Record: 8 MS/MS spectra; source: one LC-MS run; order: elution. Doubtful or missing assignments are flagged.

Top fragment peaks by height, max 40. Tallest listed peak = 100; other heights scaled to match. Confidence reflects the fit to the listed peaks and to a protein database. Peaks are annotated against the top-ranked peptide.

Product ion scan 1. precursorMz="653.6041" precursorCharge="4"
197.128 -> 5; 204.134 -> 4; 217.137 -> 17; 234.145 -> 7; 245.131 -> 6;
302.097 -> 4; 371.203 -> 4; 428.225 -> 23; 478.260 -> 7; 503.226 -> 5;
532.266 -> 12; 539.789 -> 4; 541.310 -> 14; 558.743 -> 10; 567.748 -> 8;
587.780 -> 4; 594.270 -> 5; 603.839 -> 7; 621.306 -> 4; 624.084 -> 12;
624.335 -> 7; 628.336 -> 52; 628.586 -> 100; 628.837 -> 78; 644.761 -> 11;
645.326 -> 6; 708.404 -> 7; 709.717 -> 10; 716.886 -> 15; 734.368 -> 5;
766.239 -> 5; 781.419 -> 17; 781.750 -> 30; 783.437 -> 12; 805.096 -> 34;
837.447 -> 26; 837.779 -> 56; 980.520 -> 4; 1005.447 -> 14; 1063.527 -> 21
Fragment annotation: -
Putative IDs: no confident match

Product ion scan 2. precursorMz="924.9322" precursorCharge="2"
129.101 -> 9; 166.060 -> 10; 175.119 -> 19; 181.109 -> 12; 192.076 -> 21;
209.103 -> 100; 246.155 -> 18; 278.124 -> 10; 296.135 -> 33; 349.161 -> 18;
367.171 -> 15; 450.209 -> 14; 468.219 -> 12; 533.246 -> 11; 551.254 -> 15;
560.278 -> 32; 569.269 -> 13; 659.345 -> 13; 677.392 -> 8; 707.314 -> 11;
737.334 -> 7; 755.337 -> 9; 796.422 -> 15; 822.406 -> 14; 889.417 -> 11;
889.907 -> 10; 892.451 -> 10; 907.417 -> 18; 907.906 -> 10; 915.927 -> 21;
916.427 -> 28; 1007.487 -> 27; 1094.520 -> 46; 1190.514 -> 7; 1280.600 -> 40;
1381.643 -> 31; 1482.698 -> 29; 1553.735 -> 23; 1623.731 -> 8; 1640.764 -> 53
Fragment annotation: -
Putative IDs: no confident match

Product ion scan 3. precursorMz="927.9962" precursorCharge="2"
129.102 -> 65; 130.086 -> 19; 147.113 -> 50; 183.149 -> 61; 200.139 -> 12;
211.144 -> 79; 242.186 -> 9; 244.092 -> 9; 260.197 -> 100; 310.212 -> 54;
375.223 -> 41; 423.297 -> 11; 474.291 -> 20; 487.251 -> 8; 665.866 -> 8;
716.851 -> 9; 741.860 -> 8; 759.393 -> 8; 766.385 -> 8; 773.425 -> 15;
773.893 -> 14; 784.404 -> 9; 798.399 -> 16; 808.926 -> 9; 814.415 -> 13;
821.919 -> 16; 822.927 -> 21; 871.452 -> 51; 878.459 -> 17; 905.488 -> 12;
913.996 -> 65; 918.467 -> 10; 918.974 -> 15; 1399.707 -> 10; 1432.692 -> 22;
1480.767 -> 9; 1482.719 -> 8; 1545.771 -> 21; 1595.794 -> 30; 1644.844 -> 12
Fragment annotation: -
Putative IDs: unidentified

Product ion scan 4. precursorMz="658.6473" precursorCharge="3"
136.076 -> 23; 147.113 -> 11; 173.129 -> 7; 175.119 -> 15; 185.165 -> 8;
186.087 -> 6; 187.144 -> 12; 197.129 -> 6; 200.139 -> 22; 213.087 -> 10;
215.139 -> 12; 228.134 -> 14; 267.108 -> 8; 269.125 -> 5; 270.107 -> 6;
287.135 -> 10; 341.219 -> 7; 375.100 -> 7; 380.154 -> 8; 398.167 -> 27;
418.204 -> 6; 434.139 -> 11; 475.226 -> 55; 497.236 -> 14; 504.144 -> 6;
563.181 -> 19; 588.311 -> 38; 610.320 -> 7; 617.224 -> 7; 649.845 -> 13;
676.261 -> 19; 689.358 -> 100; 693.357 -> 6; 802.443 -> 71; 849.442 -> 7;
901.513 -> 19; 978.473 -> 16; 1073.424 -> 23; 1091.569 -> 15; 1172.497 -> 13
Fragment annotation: -
Putative IDs: unidentified

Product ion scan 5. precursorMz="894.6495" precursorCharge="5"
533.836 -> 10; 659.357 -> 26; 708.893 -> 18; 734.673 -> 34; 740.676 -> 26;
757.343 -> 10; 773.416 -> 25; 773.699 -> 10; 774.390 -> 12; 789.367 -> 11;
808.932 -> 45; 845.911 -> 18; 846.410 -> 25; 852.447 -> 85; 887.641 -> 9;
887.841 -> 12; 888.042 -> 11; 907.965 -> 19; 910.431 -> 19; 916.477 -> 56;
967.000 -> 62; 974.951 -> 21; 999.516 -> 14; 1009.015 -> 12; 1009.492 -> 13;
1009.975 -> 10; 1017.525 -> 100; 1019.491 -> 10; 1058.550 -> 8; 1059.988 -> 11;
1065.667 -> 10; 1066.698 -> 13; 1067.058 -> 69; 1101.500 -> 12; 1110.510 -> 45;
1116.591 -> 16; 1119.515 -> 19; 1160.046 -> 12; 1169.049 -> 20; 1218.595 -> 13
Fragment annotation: -
Putative IDs: unassigned

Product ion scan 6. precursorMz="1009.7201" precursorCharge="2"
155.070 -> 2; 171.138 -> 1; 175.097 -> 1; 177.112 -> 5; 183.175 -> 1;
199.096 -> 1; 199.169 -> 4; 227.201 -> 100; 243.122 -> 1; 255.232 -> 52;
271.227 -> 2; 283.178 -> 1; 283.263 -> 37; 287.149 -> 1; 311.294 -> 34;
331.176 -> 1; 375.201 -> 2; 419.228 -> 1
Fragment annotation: -
Putative IDs: none found

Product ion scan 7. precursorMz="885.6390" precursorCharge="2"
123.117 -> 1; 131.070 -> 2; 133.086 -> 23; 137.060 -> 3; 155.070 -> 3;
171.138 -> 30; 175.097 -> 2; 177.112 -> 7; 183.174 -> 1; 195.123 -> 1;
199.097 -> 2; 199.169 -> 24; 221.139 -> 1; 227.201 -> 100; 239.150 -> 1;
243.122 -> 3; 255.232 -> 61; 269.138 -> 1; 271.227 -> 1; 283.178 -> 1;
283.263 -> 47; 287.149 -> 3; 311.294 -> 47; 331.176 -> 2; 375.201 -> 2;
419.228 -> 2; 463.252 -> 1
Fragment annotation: -
Putative IDs: unidentified

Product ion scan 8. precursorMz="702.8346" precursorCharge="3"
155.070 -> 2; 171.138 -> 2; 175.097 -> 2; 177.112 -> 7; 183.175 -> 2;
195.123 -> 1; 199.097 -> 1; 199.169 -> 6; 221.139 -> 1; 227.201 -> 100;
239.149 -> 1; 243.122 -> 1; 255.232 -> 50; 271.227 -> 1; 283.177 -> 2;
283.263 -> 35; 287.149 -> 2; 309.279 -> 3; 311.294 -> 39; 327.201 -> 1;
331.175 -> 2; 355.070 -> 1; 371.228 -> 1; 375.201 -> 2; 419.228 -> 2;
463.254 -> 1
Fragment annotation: -
Putative IDs: unassigned

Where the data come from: Organisms in this study: Homo sapiens and Mus musculus. The digest was prepared with trypsin. These spectra were measured on Q Exactive.